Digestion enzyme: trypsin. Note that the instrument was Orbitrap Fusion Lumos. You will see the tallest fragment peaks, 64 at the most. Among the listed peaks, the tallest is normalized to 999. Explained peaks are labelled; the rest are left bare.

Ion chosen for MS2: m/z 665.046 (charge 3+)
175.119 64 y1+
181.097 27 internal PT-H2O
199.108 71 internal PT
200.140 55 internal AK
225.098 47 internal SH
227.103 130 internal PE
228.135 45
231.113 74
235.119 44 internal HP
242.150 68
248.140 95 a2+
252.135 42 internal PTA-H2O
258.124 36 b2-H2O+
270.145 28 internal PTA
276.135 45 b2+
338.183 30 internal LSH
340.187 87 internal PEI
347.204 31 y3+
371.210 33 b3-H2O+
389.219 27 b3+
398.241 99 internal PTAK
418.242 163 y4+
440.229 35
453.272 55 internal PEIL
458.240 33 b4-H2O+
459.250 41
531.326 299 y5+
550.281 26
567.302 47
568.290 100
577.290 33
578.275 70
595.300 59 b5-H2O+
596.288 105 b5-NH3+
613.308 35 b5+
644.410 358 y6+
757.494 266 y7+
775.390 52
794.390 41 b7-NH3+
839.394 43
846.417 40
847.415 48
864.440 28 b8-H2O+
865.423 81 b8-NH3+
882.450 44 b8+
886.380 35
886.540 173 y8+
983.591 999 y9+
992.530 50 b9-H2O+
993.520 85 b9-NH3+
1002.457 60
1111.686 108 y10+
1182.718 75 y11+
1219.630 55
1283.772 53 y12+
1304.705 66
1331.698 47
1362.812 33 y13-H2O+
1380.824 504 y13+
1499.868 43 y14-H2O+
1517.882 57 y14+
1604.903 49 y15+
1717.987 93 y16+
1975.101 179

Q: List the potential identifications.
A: QFLSHPTAKPEILIATAR
Assignment confidence: 99%